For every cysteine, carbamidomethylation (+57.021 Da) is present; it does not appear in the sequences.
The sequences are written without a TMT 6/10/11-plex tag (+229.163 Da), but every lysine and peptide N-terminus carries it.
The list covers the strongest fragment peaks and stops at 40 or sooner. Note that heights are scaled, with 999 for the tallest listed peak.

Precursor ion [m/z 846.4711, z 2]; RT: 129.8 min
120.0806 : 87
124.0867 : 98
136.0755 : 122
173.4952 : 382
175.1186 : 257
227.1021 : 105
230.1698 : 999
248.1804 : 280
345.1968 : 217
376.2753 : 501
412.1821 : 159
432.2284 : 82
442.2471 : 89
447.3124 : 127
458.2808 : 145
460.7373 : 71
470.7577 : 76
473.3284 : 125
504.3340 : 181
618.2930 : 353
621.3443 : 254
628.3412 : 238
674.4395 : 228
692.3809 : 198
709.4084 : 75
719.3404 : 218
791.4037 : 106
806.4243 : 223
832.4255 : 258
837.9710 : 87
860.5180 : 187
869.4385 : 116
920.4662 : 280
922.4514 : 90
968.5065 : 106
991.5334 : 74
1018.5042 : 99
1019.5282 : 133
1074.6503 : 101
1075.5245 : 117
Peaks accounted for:
376.28	y1 +K
504.33	y2 +Q
674.44	y4 +GI
860.52	y5 +W
1074.65	y7 +TL
345.20	b1 +N(deam)
432.23	b2 +S
618.29	b4 +AD
719.34	b5 +T
832.43	b6 +L
1018.50	b7 +W
1075.52	b8 +G
230.17	intact tag
Candidate sequences:
1. N(deam)SADTLWGIQK, very strong, 99%
Modifications: deamidation on N1; Precursor error: -1.1 ppm; Backbone bonds with an ion: 9 of 10

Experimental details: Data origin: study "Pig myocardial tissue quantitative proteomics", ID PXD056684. Sample from Sus scrofa domesticus. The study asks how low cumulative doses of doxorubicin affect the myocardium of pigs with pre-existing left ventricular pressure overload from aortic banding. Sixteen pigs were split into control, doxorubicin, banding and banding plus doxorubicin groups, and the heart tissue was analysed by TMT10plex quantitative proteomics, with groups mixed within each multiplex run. Sample details: strain: Large White; material: myocardial tissue. Protease used: trypsin. Instrument: Orbitrap Fusion; fragmentation: HCD.